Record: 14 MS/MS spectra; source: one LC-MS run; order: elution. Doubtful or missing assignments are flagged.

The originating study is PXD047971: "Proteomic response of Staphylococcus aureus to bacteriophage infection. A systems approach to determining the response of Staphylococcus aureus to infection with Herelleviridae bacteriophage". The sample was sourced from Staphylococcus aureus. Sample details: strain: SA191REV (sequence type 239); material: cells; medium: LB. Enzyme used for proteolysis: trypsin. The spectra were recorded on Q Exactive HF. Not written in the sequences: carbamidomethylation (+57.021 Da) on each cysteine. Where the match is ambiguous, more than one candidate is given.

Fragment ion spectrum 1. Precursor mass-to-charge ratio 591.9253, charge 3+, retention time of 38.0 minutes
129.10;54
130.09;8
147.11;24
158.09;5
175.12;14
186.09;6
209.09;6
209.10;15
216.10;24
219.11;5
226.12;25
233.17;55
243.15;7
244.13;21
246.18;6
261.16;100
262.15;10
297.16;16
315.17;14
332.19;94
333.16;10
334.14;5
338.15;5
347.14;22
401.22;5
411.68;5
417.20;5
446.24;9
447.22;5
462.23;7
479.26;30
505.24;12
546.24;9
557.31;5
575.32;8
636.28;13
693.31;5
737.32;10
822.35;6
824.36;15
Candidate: AHAHEFEQSTMNESR, 0.99
PTMs: none
Backbone bonds with an ion: 11 of 14
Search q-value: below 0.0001
Source protein: Lipid II isoglutaminyl synthase (glutamine-hydrolyzing) subunit MurT (murT, A0A0H3JUU7)
Residues whose order the peaks leave open: A1-H2, A3-H4, N12-E13
Fragment annotation: 158.09: y1-17; 175.12: y1; 209.10: b2; 262.15: y2; 411.68: b7^2+; 417.20: b4; 505.24: y4; 546.24: b5; 636.28: y5; 693.31: b6; 737.32: y6; 822.35: b7; 824.36: y7

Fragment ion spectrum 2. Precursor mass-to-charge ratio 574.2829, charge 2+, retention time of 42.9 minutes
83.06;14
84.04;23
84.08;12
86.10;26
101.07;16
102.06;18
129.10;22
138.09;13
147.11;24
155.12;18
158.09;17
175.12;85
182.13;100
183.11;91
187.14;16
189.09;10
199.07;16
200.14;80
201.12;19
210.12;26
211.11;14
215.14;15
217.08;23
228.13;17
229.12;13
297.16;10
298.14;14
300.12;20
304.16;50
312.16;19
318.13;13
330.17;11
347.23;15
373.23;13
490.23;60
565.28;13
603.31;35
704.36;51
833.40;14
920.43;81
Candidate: QVSETLGEER, 0.99
PTMs: none
Backbone bonds with an ion: 7 of 9
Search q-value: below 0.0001
Source protein: Adenylosuccinate lyase (purB, Q99SX9)
Residues whose order the peaks leave open: Q1-V2, G7-E8
Fragment annotation: 84.04: E-18 immonium; 86.10: L/I immonium; 101.07: a1; 102.06: E immonium; 158.09: y1-17; 175.12: y1; 187.14: int(TL-28); 189.09: int(SE-28); 199.07: int(SE-18); 200.14: a2; 210.12: b2-18; 211.11: b2-17; 215.14: int(TL); 217.08: int(SE); 228.13: b2; 297.16: b3-18; 298.14: b3-17; 300.12: int(SET-18); 304.16: y2; 318.13: int(SET); 490.23: y4; 565.28: parent-18^2+; 603.31: y5; 704.36: y6; 833.40: y7; 920.43: y8

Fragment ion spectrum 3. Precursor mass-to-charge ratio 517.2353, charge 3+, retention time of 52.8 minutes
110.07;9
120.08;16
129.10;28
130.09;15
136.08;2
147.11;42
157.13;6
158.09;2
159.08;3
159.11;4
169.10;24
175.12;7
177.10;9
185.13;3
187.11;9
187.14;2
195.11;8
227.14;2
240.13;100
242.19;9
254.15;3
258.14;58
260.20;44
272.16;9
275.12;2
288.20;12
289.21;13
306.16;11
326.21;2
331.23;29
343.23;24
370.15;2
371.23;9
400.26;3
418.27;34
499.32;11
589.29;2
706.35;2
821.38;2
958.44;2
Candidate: GFSYHHDATLDMR, 0.90
PTMs: none
Backbone bonds with an ion: 5 of 12
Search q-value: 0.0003
Source protein: Ribosomal RNA small subunit methyltransferase H (rsmH, P60485)
Residues whose order the peaks leave open: G1-H5, A8-D11
Fragment annotation: 110.07: H immonium; 120.08: F immonium; 136.08: Y immonium; 158.09: y1-17; 175.12: y1; 177.10: a2; 306.16: y2; 706.35: y6; 821.38: y7; 958.44: y8

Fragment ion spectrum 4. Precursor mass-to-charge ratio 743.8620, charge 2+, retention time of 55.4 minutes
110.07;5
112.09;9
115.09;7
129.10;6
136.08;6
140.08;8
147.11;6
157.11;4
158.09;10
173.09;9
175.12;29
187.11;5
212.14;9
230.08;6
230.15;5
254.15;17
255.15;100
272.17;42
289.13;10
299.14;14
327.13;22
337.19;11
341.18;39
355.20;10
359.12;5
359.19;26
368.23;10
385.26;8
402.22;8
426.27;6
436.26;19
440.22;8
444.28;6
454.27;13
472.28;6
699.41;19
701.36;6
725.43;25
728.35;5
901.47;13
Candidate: NDENITVNESVPR, 0.99
PTMs: none
Backbone bonds with an ion: 6 of 12
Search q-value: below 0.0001
Residues whose order the peaks leave open: N1-D2, N4-I5, T6-V7, N8-V11
Fragment annotation: 112.09: R-17 immonium; 157.11: y1-18; 158.09: y1-17; 175.12: y1; 230.08: b2; 255.15: y2-17; 272.17: y2; 359.12: b3; 701.36: y6; 901.47: y8

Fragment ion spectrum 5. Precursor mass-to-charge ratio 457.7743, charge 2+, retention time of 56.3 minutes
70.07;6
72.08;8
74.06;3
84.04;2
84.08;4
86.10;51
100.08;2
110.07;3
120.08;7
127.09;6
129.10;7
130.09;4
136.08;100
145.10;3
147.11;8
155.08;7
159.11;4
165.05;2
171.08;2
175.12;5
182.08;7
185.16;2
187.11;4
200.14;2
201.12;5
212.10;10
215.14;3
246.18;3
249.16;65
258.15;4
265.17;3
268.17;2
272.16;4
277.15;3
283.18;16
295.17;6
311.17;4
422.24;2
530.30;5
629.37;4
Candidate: ATLVNLQR, 0.90
PTMs: none
Backbone bonds with an ion: 3 of 7
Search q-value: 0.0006
Source protein: Cell division protein SepF (sepF, Q9ZHA2)
Residues whose order the peaks leave open: A1-L3, N5-Q7
Fragment annotation: 72.08: V immonium; 74.06: T immonium; 84.04: Q-17 immonium; 86.10: L/I immonium; 145.10: a2; 155.08: b2-18; 175.12: y1; 268.17: b3-18; 530.30: y4; 629.37: y5

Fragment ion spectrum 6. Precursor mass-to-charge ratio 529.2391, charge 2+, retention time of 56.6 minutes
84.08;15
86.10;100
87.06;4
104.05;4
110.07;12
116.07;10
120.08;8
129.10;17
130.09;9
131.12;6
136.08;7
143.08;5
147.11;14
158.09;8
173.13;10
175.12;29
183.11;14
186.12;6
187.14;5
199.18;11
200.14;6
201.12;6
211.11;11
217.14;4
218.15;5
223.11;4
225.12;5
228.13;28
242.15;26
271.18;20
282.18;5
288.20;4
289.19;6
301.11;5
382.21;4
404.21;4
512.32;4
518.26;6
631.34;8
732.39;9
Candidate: STPM[+15.9949]MEAFK, 0.30; else STPMM[+15.9949]EAFK, 0.30; else other, 0.40
Fragment annotation (best match): 84.08: K-17 immonium; 104.05: M immonium; 120.08: F immonium; 129.10: y1-18; 130.09: y1-17; 147.11: y1

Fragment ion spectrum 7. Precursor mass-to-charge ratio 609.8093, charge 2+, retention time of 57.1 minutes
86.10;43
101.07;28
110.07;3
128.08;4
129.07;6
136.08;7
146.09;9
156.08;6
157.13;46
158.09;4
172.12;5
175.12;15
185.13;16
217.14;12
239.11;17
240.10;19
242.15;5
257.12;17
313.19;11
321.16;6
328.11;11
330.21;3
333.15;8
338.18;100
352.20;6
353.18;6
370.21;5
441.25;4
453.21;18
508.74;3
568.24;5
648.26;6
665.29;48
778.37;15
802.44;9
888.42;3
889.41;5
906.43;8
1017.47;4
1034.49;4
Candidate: AIQQLPDDYR, 0.99
PTMs: none
Backbone bonds with an ion: 8 of 9
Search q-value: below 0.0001
Source protein: UPF0637 protein SAV1106 (SAV1106, Q931T8)
Residues whose order the peaks leave open: A1-I2
Fragment annotation: 86.10: L/I immonium; 101.07: Q immonium; 136.08: Y immonium; 157.13: a2; 158.09: y1-17; 175.12: y1; 185.13: b2; 242.15: int(IQ); 257.12: int(QQ); 313.19: b3; 321.16: y2-17; 328.11: int(PDD); 333.15: y5^2+; 338.18: y2; 370.21: int(IQQ); 441.25: b4; 453.21: y3; 508.74: y8-18^2+; 568.24: y4; 648.26: y5-17; 665.29: y5; 778.37: y6; 888.42: y7-18; 889.41: y7-17; 906.43: y7; 1017.47: y8-17; 1034.49: y8

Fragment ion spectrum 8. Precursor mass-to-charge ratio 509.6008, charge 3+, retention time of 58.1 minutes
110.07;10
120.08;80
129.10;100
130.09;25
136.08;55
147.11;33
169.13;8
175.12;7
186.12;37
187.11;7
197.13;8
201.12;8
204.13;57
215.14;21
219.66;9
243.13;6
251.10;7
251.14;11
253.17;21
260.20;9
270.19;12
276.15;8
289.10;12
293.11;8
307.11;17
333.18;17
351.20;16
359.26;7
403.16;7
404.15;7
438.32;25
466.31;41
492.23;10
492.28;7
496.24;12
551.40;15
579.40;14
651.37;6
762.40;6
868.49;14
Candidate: IRPVISSDYYGKE, 0.99
PTMs: none
Backbone bonds with an ion: 7 of 12
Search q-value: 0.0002
Source protein: DNA-directed RNA polymerase subunit omega (rpoZ, P66725)
Residues whose order the peaks leave open: I1-R2, P3-V4, S6-D8, K12-E13
Fragment annotation: 136.08: Y immonium; 175.12: b3-18^2+; 253.17: b2-17; 270.19: b2; 276.15: y2; 333.18: y3; 438.32: a4; 466.31: b4; 496.24: y4; 551.40: a5; 579.40: b5; 868.49: b8

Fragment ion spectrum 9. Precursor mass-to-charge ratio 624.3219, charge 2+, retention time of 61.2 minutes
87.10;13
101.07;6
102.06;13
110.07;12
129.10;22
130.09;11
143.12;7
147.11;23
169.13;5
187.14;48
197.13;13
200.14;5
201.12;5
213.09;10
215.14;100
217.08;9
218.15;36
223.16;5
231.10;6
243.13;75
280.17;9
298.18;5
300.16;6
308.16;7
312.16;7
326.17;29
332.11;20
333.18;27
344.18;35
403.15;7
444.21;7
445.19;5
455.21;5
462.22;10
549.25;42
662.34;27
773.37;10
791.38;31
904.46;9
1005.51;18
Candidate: IETIEISEDAK, 0.99
PTMs: none
Backbone bonds with an ion: 9 of 10
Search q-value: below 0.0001
Source protein: DNA-directed RNA polymerase subunit alpha (rpoA, P66705)
Residues whose order the peaks leave open: I1-E2
Fragment annotation: 102.06: E immonium; 129.10: y1-18; 130.09: y1-17; 147.11: y1; 200.14: y2-18; 201.12: y2-17; 213.09: int(ET-18); 215.14: a2; 217.08: int(SE); 218.15: y2; 231.10: int(ET); 243.13: b2; 326.17: b3-18; 332.11: int(SED); 333.18: y3; 344.18: b3; 403.15: int(SEDA); 444.21: y4-18; 445.19: y4-17; 462.22: y4; 549.25: y5; 662.34: y6; 773.37: y7-18; 791.38: y7; 904.46: y8; 1005.51: y9

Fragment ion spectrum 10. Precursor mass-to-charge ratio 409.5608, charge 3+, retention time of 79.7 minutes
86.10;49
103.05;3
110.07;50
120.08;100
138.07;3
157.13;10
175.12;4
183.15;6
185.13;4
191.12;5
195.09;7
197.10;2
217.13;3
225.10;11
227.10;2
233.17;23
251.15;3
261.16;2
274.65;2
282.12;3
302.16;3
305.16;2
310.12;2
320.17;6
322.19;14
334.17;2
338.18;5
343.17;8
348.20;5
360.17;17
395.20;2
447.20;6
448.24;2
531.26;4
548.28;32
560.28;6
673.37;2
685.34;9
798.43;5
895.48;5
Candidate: LAFPLHPEFR, 0.99
PTMs: none
Backbone bonds with an ion: 7 of 9
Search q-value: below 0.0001
Residues whose order the peaks leave open: L1-A2, P7-E8
Fragment annotation: 86.10: L/I immonium; 110.07: H immonium; 120.08: F immonium; 157.13: a2; 175.12: y1; 185.13: b2; 227.10: int(PE); 251.15: int(LH); 274.65: y4^2+; 305.16: y2-17; 322.19: y2; 334.17: y5-18^2+; 343.17: y5^2+; 348.20: int(PLH); 448.24: y7^2+; 531.26: y4-17; 548.28: y4; 685.34: y5; 798.43: y6; 895.48: y7

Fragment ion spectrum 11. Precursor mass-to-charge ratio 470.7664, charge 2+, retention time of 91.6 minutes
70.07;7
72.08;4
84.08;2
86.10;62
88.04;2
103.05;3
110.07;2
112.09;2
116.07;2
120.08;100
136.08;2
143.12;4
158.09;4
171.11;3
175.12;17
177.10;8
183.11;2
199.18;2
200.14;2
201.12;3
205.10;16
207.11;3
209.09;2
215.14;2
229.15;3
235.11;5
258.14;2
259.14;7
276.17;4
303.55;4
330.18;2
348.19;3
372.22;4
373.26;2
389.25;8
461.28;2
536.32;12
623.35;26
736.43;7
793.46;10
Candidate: FGLSFLTR, 0.99
PTMs: none
Backbone bonds with an ion: 7 of 7
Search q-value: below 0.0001
Residues whose order the peaks leave open: none
Fragment annotation: 86.10: L/I immonium; 112.09: R-17 immonium; 120.08: F immonium; 143.12: int(GL-28); 158.09: y1-17; 171.11: int(GL); 175.12: y1; 177.10: a2; 183.11: int(LS-18); 201.12: int(LS); 205.10: b2; 207.11: int(SF-28); 215.14: int(LT); 235.11: int(SF); 258.14: int(GLS); 259.14: y2-17; 276.17: y2; 330.18: int(LSF-18); 348.19: int(LSF); 372.22: y3-17; 389.25: y3; 461.28: int(LSFL); 536.32: y4; 623.35: y5; 736.43: y6; 793.46: y7

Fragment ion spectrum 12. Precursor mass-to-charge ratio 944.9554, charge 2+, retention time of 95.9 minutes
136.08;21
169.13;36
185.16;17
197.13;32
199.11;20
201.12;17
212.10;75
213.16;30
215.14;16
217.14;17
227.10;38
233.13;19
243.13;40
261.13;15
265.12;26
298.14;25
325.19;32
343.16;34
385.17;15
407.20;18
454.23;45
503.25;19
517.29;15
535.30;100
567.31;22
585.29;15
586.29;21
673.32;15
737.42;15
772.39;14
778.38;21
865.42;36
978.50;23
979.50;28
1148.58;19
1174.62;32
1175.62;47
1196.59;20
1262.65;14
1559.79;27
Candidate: M[+15.9949]LEGFVPIYESTVMEK, 0.60; else other, 0.40
Fragment annotation: 136.08: Y immonium; 197.13: b2-64; 233.13: a2; 261.13: b2; 407.20: y3; 1196.59: y10
Probable co-eluting peptide: EYPNIEIVAIEPEASPVLSGGEPGPHK (3+, m/z 943.82): 535.30: y5; 778.38: y8; 865.42: y9; 978.50: y10; 1174.62: y12

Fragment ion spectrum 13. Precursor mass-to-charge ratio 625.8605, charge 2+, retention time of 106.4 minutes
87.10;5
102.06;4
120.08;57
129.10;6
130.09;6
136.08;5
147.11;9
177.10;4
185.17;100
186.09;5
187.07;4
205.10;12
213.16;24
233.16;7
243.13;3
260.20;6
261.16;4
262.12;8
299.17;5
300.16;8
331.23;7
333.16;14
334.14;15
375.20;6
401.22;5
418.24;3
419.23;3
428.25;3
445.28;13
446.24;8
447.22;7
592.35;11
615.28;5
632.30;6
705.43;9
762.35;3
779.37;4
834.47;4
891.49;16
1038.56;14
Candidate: VIFGELFNAIK, 0.99
PTMs: none
Backbone bonds with an ion: 9 of 10
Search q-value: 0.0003
Residues whose order the peaks leave open: V1-I2
Fragment annotation: 102.06: E immonium; 120.08: F immonium; 129.10: y1-18; 130.09: y1-17; 147.11: y1; 177.10: int(FG-28); 185.17: a2; 186.09: int(NA); 187.07: int(GE); 205.10: int(FG); 213.16: b2; 233.16: int(IF-28); 243.13: int(EL); 260.20: y2; 261.16: int(IF); 262.12: int(FN); 299.17: int(NAI); 300.16: int(GEL); 331.23: y3; 333.16: int(FNA); 334.14: int(FGE); 375.20: int(LFN); 428.25: y4-17; 445.28: y4; 446.24: int(LFNA); 447.22: int(IFGE); 592.35: y5; 705.43: y6; 834.47: y7; 891.49: y8; 1038.56: y9

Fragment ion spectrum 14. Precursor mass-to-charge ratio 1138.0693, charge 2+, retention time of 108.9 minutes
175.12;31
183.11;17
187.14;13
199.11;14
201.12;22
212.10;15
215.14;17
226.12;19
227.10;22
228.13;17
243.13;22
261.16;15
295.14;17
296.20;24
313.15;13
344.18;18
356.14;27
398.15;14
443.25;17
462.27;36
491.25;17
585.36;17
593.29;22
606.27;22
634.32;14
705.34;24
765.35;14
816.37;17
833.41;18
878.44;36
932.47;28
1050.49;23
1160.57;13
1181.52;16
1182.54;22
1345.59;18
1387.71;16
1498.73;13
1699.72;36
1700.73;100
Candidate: MGGNTVTVQNLEVVQVDTENK, 0.90
PTMs: none
Backbone bonds with an ion: 8 of 20
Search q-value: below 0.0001
Source protein: Large ribosomal subunit protein uL3 (rplC, P60448)
Residues whose order the peaks leave open: M1-Q9, N10-L11, E12-V13, T18-E19, N20-K21
Fragment annotation: 261.16: y2; 491.25: y4; 606.27: y5; 705.34: y6; 816.37: y7-17; 833.41: y7; 932.47: y8; 1160.57: y10; 1387.71: y12; 1498.73: y13-17